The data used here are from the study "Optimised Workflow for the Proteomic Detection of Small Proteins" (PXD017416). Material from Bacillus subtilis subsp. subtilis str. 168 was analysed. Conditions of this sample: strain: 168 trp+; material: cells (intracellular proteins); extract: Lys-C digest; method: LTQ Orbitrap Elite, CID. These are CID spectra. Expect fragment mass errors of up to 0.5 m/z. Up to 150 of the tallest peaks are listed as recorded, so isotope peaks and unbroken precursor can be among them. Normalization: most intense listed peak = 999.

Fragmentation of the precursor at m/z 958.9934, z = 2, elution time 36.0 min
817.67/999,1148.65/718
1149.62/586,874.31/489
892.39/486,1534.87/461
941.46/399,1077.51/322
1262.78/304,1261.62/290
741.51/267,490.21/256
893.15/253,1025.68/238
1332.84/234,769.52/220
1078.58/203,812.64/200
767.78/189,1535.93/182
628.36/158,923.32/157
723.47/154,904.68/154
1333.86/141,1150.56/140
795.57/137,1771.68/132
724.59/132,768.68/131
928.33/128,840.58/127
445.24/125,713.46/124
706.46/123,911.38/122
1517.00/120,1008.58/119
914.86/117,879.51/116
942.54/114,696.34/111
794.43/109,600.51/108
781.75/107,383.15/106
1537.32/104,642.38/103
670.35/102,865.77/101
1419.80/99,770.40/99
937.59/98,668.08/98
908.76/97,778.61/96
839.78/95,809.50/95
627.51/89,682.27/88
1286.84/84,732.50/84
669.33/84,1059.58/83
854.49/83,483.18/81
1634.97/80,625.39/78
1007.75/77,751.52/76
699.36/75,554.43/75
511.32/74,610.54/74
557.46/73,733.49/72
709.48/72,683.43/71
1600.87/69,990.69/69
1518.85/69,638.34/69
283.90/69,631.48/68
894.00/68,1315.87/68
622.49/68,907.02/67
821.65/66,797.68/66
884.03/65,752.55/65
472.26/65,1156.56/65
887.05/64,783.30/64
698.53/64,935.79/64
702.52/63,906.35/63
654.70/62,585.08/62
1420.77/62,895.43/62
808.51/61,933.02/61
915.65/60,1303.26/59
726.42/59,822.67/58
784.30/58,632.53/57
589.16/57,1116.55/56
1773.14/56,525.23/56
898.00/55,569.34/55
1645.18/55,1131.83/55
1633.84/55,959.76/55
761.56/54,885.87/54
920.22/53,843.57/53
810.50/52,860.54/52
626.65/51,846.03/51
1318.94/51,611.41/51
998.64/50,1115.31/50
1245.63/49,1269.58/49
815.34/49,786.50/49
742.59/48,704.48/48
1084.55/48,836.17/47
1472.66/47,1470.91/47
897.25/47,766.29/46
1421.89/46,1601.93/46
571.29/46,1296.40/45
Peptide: AVIVN[Deamidated]SAIANAC[Carbamidomethyl]TGEQGLK
Posterior probability: 98%
Modified residues: deamidation on N5 and carbamidomethylation on C12
Formula: C80H137N23O29S
Intensity explained: 43%
Bond coverage: 13 of 18
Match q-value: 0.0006
Protein match: Arginine biosynthesis bifunctional protein ArgJ (argJ, P36843)
Location: 78-96
Organism: Bacillus subtilis
Order taken from the database: A1-V2, N10-A11, G14-E15, G17-K19
Assignments: 383.15 (b4), 445.24 (y4), 628.36 (a7), 638.34 (b7-H2O), 732.50 (y7), 741.51 (a8), 751.52 (b8-H2O), 769.52 (b8), 770.40 (b8 isotope), 817.67 (y16²⁺), 840.58 (b9), 874.31 (y17²⁺), 892.39 (y8), 937.59 (b10-NH3), 1007.75 (b11-H2O), 1008.58 (b11-NH3), 1025.68 (b11), 1059.58 (y10-H2O), 1077.51 (y10), 1078.58 (y10 isotope), 1148.65 (y11), 1149.62 (y11 isotope), 1261.62 (y12), 1286.84 (b13), 1332.84 (y13), 1333.86 (y13 isotope), 1419.80 (y14), 1420.77 (y14 isotope), 1472.66 (b15), 1534.87 (y15), 1535.93 (y15 isotope), 1600.87 (b16), 1601.93 (b16 isotope), 1633.84 (y16)